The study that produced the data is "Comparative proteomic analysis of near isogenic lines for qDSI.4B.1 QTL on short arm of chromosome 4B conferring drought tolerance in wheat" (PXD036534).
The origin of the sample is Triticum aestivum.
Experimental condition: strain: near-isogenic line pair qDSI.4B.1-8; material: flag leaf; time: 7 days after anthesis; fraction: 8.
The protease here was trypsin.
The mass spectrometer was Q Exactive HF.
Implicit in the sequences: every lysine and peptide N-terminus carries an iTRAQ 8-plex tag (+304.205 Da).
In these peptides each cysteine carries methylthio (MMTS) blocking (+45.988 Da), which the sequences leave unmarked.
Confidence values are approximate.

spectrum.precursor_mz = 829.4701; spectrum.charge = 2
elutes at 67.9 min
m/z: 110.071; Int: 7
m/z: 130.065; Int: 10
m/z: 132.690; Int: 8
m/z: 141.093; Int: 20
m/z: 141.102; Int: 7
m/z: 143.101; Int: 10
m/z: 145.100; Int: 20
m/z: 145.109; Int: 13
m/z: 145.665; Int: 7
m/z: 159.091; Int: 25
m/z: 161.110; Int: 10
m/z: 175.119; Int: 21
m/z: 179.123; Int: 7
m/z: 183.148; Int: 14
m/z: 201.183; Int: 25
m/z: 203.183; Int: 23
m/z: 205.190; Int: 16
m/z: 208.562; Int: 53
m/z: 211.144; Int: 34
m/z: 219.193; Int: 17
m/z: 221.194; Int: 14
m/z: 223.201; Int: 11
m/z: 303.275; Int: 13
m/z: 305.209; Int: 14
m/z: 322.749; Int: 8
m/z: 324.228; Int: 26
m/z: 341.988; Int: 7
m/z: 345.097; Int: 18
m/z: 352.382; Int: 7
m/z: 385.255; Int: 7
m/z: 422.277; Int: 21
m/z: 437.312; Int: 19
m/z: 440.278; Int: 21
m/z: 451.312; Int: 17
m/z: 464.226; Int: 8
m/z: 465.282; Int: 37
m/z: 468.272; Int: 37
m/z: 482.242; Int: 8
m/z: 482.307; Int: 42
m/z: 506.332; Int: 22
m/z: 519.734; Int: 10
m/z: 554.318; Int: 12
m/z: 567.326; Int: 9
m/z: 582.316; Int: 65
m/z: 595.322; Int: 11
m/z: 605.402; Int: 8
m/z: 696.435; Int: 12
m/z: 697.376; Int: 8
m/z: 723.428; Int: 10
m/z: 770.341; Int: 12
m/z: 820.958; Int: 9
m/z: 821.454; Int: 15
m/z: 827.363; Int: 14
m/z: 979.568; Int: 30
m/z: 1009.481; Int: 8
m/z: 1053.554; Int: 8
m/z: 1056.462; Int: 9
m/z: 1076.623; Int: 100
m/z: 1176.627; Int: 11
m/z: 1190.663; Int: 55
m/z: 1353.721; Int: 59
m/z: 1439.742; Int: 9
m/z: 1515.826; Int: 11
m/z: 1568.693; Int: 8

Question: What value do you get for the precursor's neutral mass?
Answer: The calculation (m/z − 1.00728) × 2 returns 1656.926 Da.

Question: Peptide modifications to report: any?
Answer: The answer is no.

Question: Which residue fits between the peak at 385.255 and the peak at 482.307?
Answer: The two peaks differ by 97.052; this matches proline (P), residue mass 97.053.

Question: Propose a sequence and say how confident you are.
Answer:
  YNPPWTLPPLR [99%]

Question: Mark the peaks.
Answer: 159.091 = immonium W; 175.119 = y1; 183.148 = internal LP-CO; 211.144 = internal LP; 305.209 = cleaved tag; 385.255 = y3; 440.278 = a1; 465.282 = y4-NH3; 468.272 = b1; 482.307 = y4; 554.318 = a2; 582.316 = b2; 595.322 = internal PPWTL; 696.435 = y6; 820.958 = precursor-NH3²⁺; 821.454 = precursor-NH3²⁺ isotope; 979.568 = y8; 1076.623 = y9; 1176.627 = b7; 1190.663 = y10; 1353.721 = b9-NH3

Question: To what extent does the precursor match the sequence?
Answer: Against the calculated m/z of 829.4720, the error is -2.3 ppm.

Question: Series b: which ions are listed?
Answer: b1, b2 and b7.

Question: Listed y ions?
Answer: y1, y3, y4, y6, y8, y9 and y10.